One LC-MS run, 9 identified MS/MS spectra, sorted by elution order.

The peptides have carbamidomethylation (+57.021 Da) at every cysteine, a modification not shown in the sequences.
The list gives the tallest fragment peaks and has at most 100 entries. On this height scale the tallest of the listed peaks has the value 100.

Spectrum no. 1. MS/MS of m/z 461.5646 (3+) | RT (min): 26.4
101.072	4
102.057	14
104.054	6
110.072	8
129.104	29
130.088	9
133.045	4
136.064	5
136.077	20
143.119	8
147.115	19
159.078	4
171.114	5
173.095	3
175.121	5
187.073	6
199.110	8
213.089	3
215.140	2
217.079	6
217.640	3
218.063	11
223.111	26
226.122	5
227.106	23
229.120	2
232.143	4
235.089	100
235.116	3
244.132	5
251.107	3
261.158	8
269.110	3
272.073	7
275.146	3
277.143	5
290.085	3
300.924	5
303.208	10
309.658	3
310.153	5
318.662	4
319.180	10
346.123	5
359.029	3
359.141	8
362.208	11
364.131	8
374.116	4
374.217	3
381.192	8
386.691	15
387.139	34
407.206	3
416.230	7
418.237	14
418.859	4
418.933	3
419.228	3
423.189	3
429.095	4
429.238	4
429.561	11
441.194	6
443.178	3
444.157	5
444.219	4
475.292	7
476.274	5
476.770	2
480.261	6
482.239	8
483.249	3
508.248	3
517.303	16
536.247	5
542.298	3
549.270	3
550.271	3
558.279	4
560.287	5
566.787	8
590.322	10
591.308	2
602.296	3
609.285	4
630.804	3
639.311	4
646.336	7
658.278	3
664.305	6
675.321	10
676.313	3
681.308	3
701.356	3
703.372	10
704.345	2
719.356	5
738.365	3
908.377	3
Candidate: SYREQEDLTNK (confidence 99%)
Ion assignments: 129.10 (y1-H2O), 223.11 (a2), 136.08 (immonium Y), 147.12 (y1), 102.06 (immonium E), 362.21 (y3), 590.32 (y5), 130.09 (y1-NH3), 566.79 (y9++), 261.16 (y2), 475.29 (y4), 664.31 (b5), 244.13 (y2-NH3), 719.36 (y6), 536.25 (b4), 101.07 (immonium Q), 639.31 (y10-H2O++), 558.28 (y9-NH3++), 908.38 (b7), 251.11 (b2), 701.36 (y6-H2O), 173.10 (y3-NH3++), 407.21 (b3)

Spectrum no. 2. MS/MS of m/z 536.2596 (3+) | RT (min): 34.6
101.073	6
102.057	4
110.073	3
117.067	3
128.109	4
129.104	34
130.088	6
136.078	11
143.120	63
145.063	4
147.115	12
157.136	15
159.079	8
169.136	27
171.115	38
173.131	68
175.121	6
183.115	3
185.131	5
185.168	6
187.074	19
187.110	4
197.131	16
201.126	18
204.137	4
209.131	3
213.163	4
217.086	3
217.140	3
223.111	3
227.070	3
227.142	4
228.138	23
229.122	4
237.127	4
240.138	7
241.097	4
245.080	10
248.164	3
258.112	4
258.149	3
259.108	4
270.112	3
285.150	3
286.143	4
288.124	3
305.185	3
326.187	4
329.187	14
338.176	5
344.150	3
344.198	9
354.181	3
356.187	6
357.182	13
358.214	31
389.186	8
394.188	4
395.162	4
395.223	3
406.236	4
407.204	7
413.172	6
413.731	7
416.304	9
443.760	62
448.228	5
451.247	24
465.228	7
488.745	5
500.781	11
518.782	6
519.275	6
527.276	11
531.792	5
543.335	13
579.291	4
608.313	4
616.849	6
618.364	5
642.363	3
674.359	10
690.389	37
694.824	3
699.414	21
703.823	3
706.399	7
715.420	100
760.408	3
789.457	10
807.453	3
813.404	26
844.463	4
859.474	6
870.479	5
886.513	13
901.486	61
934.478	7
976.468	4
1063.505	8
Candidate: TVEDVSYPHTMAEK (confidence 90%)
Ion assignments: 173.13 (a2), 129.10 (y1-H2O), 813.40 (y7), 201.13 (b2), 329.19 (y3-H2O), 147.12 (y1), 136.08 (immonium Y), 1063.51 (y9), 407.20 (y7++), 130.09 (y1-NH3), 579.29 (y5), 102.06 (immonium E), 976.47 (y8), 694.82 (y12-H2O++), 703.82 (y12++), 110.07 (immonium H), 258.15 (y2-H2O), 183.12 (b2-H2O)

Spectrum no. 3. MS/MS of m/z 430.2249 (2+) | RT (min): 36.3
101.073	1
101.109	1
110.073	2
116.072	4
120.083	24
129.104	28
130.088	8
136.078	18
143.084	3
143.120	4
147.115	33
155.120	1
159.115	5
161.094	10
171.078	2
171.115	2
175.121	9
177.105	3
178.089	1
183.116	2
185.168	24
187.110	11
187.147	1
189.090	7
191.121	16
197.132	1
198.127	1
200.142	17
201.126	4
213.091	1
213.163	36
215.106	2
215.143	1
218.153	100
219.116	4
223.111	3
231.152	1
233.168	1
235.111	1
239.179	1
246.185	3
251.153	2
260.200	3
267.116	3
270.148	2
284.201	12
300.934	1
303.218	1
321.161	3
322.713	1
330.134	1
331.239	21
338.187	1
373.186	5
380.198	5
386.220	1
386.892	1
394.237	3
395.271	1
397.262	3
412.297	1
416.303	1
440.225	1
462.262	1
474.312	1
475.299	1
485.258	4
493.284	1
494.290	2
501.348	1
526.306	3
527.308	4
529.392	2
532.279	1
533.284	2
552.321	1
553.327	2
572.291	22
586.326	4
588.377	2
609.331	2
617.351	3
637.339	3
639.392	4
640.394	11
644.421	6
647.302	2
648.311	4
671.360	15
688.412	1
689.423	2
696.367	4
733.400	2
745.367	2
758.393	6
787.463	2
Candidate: TSVSFYR (confidence 99%)
Ion assignments: 120.08 (immonium F), 572.29 (y4), 136.08 (immonium Y), 671.36 (y5), 161.09 (a2), 175.12 (y1), 189.09 (b2), 758.39 (y6), 485.26 (y3), 321.16 (y2-NH3), 171.08 (b2-H2O), 270.15 (b3-H2O), 338.19 (y2)

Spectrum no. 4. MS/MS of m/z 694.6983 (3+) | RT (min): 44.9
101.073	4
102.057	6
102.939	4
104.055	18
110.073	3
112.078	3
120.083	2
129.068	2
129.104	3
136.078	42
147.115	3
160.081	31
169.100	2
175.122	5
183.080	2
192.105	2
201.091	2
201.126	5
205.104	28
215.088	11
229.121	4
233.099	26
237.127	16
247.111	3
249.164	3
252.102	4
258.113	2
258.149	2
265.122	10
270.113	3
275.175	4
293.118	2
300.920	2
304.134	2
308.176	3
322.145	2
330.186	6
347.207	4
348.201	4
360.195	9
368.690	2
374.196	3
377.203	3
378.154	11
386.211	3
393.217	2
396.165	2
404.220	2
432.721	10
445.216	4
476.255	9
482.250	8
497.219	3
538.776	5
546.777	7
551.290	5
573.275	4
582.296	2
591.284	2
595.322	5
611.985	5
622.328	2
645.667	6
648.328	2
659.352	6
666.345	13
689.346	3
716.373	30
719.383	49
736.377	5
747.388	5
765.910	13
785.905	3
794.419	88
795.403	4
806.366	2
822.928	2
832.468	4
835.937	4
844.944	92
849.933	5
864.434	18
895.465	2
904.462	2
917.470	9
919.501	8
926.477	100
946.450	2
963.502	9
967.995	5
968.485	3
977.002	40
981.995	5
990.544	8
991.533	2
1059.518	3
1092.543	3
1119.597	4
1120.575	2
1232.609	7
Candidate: VAHPTTEQVEASLPAFEQK (confidence 99%)
Ion assignments: 719.38 (y6), 864.43 (b8), 432.72 (b8++), 360.20 (y6++), 963.50 (b9), 990.54 (y9), 482.25 (b9++), 919.50 (y8), 1232.61 (b12-H2O), 546.78 (b10++), 102.06 (immonium E), 736.38 (b7), 551.29 (y4), 101.07 (immonium Q), 275.18 (y2), 832.47 (y7), 308.18 (b3), 129.10 (y1-H2O), 968.49 (b18++), 110.07 (immonium H), 147.12 (y1), 1092.54 (b10), 386.21 (y3-H2O), 404.22 (y3), 258.15 (y2-NH3), 120.08 (immonium F), 622.33 (y5), 904.46 (b17++), 582.30 (b11++), 368.69 (b7++)
Apparently also in the isolation window: MTYTGVNQILTDRDEATR/3 at m/z 695.35, with 175.12 (y1), 233.10 (b2), 347.21 (y3), 396.17 (b3), 476.26 (y4), 591.28 (y5), 747.39 (y6)

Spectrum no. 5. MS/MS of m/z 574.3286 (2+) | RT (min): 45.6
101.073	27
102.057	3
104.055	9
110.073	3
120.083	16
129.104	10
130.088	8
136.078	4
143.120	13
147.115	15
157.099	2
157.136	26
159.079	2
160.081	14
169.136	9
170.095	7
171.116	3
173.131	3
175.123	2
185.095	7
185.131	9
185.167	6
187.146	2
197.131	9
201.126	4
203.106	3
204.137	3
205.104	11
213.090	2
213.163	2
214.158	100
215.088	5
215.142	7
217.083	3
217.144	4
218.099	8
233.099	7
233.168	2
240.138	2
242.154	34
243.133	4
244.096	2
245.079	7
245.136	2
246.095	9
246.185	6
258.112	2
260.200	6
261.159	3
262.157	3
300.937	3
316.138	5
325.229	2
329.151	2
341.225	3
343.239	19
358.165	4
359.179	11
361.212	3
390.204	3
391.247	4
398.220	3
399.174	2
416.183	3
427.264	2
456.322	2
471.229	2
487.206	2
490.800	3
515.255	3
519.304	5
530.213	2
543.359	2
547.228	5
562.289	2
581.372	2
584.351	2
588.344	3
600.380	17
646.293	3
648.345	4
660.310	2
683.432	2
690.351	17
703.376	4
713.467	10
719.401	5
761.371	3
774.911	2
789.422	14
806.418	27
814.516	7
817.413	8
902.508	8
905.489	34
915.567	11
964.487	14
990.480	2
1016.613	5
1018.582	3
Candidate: MTTTLGSLPVK (confidence 90%)
Ion assignments: 343.24 (y3), 600.38 (y6), 147.12 (y1), 915.57 (y9), 205.10 (a2), 129.10 (y1-H2O), 713.47 (y7), 104.06 (immonium M), 130.09 (y1-NH3), 814.52 (y8), 233.10 (b2), 246.19 (y2), 1016.61 (y10), 215.09 (b2-H2O), 316.14 (b3-H2O), 456.32 (y4), 543.36 (y5), 325.23 (y3-H2O)

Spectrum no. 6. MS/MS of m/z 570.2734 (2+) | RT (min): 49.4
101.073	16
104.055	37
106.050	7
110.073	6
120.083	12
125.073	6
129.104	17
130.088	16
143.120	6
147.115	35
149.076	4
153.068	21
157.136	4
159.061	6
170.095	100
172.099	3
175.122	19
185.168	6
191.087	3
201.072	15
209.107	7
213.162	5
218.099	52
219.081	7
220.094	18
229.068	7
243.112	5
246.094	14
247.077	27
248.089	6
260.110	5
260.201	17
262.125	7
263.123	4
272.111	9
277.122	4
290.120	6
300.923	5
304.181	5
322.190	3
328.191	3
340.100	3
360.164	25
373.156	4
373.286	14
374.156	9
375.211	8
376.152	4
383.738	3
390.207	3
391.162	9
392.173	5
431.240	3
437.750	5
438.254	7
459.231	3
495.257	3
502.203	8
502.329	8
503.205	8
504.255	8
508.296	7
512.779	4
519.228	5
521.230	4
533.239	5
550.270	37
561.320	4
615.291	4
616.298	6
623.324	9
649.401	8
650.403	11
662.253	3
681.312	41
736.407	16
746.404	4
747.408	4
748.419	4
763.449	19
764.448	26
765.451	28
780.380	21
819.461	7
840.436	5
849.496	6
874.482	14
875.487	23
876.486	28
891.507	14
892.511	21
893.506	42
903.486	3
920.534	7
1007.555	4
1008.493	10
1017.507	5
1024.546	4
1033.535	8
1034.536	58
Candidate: MDLVMPYDR (confidence 99%)
Ion assignments: 681.31 (y5), 104.06 (immonium M), 550.27 (y4), 247.08 (b2), 360.16 (b3), 780.38 (y6), 175.12 (y1), 1008.49 (y8), 229.07 (b2-H2O), 219.08 (a2), 533.24 (y4-NH3), 431.24 (a4), 459.23 (b4)
Apparently also in the isolation window: NMQNFELLK/2 at m/z 568.80, with 147.12 (y1), 246.09 (b2), 260.20 (y2), 373.29 (y3), 374.16 (b3), 502.33 (y4), 649.40 (y5), 763.45 (y6), 891.51 (y7)

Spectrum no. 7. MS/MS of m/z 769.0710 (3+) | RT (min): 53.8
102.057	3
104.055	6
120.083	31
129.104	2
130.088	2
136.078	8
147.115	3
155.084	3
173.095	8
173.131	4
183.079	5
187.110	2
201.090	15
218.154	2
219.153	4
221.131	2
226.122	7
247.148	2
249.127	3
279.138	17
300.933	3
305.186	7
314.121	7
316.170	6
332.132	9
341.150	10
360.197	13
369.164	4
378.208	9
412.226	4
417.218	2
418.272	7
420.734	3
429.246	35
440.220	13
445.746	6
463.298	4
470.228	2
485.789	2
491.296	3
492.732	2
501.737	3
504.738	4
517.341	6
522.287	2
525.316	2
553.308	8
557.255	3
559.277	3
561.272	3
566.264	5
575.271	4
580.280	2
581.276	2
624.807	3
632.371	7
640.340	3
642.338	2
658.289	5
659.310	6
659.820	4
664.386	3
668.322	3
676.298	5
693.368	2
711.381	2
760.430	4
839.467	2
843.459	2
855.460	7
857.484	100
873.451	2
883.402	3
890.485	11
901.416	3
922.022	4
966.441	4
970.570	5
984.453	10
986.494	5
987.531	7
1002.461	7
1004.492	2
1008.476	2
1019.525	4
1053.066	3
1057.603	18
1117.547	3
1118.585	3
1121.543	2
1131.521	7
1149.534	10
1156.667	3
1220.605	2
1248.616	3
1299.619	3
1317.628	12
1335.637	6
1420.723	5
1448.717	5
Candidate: EAMMGRPGATFVSIPQDVISAK (confidence 99%)
Ion assignments: 857.48 (y8), 429.25 (y8++), 120.08 (immonium F), 1057.60 (y10), 201.09 (b2), 440.22 (int. PQDV), 1317.63 (b13-H2O), 984.45 (b10-H2O), 1149.53 (b11), 341.15 (int. PQD), 332.13 (b3), 553.31 (int. PQDVI), 173.10 (a2), 305.19 (y3), 1002.46 (b10), 418.27 (y4), 226.12 (int. PQ), 632.37 (y6), 1131.52 (b11-H2O), 314.12 (b3-H2O), 104.06 (immonium M), 517.34 (y5), 659.31 (b13-H2O++), 1335.64 (b13), 970.57 (y9), 566.26 (b11-H2O++), 676.30 (b6), 658.29 (b6-H2O), 1420.72 (a14), 1448.72 (b14), 183.08 (b2-H2O), 760.43 (y7), 922.02 (y18++), 575.27 (b11++), 219.15 (int. FV-CO), 147.12 (y1), 155.08 (int. PG), 1053.07 (y20++), 640.34 (int. PQDVIS), 883.40 (b9-H2O), 624.81 (b12++), 249.13 (int. TF), 420.73 (y8-NH3++), 1156.67 (y11), 901.42 (b9), 501.74 (b10++), 102.06 (a1), 668.32 (b13++), 839.47 (y8-H2O), 218.15 (y2), 129.10 (y1-H2O), 492.73 (b10-H2O++), 221.13 (int. TF-CO), 247.15 (int. FV), 1121.54 (a11), 187.11 (int. VS), 485.79 (y9++), 130.09 (y1-NH3)

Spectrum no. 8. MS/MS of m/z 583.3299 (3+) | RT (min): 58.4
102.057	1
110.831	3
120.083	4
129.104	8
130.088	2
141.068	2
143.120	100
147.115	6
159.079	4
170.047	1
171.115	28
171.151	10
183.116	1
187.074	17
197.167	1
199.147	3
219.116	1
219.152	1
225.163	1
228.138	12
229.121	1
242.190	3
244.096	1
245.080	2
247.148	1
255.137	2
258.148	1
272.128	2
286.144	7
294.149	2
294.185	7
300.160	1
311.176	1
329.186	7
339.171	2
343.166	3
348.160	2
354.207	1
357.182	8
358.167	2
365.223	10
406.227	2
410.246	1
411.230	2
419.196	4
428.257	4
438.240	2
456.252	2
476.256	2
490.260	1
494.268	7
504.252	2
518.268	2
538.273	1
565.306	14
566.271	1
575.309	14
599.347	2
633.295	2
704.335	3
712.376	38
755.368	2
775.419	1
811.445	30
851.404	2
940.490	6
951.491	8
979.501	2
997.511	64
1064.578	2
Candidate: VVDELKIPVMCFGLK (confidence 90%)
Ion assignments: 171.15 (a2), 129.10 (y1-H2O), 951.49 (y8), 147.12 (y1), 120.08 (immonium F), 199.15 (b2), 242.19 (y2-H2O), 130.09 (y1-NH3), 755.37 (y6), 1064.58 (y9), 775.42 (y13++), 102.06 (immonium E)
Apparently also in the isolation window: GIGEVFAEAFK/2 at m/z 584.31, with 171.12 (b2), 228.14 (b3), 294.19 (y2), 357.18 (b4), 365.22 (y3), 456.25 (b5), 494.27 (y4), 565.31 (y5), 712.38 (y6), 811.45 (y7), 940.49 (y8), 997.51 (y9)

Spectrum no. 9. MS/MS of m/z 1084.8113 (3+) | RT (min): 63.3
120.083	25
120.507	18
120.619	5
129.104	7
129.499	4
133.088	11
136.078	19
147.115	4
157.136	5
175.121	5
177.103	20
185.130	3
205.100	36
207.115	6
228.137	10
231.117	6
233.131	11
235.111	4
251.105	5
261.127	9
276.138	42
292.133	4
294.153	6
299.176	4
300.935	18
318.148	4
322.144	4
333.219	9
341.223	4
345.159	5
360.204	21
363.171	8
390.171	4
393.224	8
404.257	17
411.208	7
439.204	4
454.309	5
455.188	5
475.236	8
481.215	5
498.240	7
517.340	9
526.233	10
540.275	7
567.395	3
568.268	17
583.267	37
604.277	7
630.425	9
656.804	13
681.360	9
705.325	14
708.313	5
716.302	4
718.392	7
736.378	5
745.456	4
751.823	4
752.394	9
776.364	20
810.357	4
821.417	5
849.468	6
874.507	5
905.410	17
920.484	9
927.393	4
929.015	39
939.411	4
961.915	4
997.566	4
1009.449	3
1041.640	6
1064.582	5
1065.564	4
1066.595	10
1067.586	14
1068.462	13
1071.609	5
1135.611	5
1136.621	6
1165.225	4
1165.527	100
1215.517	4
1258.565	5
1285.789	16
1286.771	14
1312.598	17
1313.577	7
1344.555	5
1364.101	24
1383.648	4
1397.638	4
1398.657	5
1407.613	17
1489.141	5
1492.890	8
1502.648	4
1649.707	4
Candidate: GFAYSPDDTLMHEFEEAFPYEATEDQGR (confidence 90%)
Ion assignments: 1165.53 (y10), 276.14 (b3), 583.27 (y10++), 205.10 (b2), 120.08 (immonium F), 1364.10 (y23++), 360.20 (y3), 776.36 (y7), 177.10 (a2), 136.08 (immonium Y), 905.41 (y8), 1312.60 (y11), 1407.61 (y24++), 705.33 (y6), 656.80 (y11++), 233.13 (int. PY-CO), 526.23 (b5), 261.13 (int. PY), 475.24 (y4), 604.28 (y5), 498.24 (a5), 411.21 (a4), 207.12 (int. AY-CO), 251.11 (int. YS), 1489.14 (y25++), 175.12 (y1), 322.14 (int. AYS), 235.11 (int. AY), 439.20 (b4), 1383.65 (y12), 961.92 (b17-H2O++), 390.17 (int. PYE)

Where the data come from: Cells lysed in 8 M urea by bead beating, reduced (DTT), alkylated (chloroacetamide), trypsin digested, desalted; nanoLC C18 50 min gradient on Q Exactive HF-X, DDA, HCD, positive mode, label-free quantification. Sample details: material: bacterial cells; medium: meat simulation medium; time: exponential growth phase. enzyme=trypsin. Spectra were recorded on Q Exactive HF-X using HCD fragmentation.